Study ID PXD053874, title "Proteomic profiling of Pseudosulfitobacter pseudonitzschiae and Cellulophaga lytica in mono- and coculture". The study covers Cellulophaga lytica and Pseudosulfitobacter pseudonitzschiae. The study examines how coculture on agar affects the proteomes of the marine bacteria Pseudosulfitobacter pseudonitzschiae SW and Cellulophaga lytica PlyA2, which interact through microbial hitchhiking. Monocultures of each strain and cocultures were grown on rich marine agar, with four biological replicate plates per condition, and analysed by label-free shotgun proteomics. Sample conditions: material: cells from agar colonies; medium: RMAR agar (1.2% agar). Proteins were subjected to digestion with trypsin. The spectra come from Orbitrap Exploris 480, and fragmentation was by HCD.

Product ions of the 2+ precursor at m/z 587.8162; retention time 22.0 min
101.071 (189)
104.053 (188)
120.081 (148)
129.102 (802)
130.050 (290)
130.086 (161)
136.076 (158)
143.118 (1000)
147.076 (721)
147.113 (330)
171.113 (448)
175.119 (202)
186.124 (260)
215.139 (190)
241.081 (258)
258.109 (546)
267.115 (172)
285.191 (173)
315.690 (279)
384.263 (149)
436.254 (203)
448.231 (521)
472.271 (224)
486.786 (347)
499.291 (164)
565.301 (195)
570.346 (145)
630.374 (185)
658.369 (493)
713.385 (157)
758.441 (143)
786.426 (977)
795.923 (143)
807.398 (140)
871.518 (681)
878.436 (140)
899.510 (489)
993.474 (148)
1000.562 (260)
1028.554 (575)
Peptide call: RYQPIQIEQ
Assignment confidence: secure
Modified residues: none | Chemical formula: C52H83N15O16 | Calculated monoisotopic mass: 1173.6142 Da | Cleavages seen: 5 of 8 | Protein match: Lipocalin-like domain-containing protein (Celly_0262, F0RH59) | Species: Cellulophaga lytica | Order not fixed by the main ion series: R1-Q3, P4-I5
Interpreted peaks: {"immonium Q": 101.071, "y1-17": 130.050, "immonium Y": 136.076, "y1": 147.076, "y2-18": 258.109, "b3": 448.231, "a5": 630.374, "b5": 658.369, "b6": 786.426, "a7": 871.518, "b7": 899.510, "a8": 1000.562, "b8": 1028.554}
Looks chimeric with: AVVGKVDVDANQEFAAK (3+), giving y1 147.113, b2 171.113, y4 436.254, y5 565.301, y7 807.398, y8 878.436